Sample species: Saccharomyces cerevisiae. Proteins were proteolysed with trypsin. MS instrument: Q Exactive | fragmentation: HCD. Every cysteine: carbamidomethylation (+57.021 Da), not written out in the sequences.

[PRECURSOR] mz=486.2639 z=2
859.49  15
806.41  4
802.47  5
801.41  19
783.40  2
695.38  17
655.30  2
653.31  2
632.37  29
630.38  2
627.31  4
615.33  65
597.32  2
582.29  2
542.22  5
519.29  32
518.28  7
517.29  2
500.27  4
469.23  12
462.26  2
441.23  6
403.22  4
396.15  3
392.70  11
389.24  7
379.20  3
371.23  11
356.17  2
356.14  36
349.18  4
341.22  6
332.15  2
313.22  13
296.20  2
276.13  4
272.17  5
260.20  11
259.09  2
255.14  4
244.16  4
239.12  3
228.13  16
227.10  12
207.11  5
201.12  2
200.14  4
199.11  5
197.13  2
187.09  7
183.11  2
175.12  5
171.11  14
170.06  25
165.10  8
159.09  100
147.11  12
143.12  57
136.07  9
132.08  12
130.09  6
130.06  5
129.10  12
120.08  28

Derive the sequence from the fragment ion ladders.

The precursor, m/z 486.2639 with charge state 2+, has neutral mass 970.513 Da.

Here is the y series, read from the C-terminus and starting from water plus a proton (19.018):
y1 147.11: +128.09 = K
y2 260.20: +113.09 = L/I
y3 389.24: +129.04 = E
y4 518.28: +129.04 = E
y5 615.33: +97.05 = P
y6 801.41: +186.08 = W
MH+ - last y ion: 170.11 = maybe A + V, or G + L/I; order not shown

Sequence with mass gaps: [170.11]WPEELK. L = Leu or Ile.

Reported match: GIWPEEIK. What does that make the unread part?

GI accounts for the 170.11 gap (calc. 170.106).
The peptide's calculated mass is 970.512 Da.

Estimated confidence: 0.99
Fragment matches:
129.10,y1-H2O+
130.09,y1-NH3+
143.12,a2+
147.11,y1+
159.09,Imm-W
171.11,b2+
199.11,int(PE-CO)
227.10,int(PE)
259.09,int(EE)
260.20,y2+
356.14,int(PEE)
371.23,y3-H2O+
389.24,y3+
392.70,y6-NH3++
469.23,int(PEEI)
500.27,y4-H2O+
518.28,y4+
542.22,int(WPEE)
597.32,y5-H2O+
615.33,y5+
783.40,y6-H2O+
801.41,y6+